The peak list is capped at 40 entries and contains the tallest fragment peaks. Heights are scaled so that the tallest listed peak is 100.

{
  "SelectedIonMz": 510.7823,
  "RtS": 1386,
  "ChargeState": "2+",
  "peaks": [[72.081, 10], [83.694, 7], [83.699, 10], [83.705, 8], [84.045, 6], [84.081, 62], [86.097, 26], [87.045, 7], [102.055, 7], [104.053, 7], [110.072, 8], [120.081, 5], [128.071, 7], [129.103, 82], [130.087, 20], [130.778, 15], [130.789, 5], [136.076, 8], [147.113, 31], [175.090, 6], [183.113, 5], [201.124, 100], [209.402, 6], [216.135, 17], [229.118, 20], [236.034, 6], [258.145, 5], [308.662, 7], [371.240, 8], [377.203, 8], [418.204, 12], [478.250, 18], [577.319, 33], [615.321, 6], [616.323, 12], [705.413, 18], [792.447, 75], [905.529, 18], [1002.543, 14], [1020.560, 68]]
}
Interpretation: DLSKVTTEK - secure
Calculated monoisotopic mass: 1019.5499 Da | Cleavages seen: 7 of 8 | Source protein: Regulator of nonsense transcripts 2 (UPF2, Q9HAU5) | Position in protein: 782-790 | Taxon: Homo sapiens | Observed mass: 1019.550 Da
Ion assignments: 147.113 y1, 377.203 y3, 478.250 y4, 577.319 y5, 705.413 y6, 792.447 y7, 905.529 y8, 229.118 b2, 129.103 y1-H2O, 130.087 y1-NH3, 258.145 y2-H2O, 201.124 a2, 1020.560 precursor, 216.135 internal SK, 72.081 immonium V, 84.045 immonium E-H2O, 84.081 immonium K-NH3, 86.097 immonium L/I, 102.055 immonium E

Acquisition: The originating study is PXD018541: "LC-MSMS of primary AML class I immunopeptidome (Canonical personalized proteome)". The sample under study is from Homo sapiens. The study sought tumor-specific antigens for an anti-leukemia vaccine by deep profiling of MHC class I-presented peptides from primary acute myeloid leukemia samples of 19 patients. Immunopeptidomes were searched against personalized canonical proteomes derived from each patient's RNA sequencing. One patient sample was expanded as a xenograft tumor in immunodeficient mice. Sample conditions: material: leukemic blasts; clinical group: acute myeloid leukemia; extract: MHC class I peptides. The peptides were not produced by a protease digestion step. Recorded on Q Exactive HF.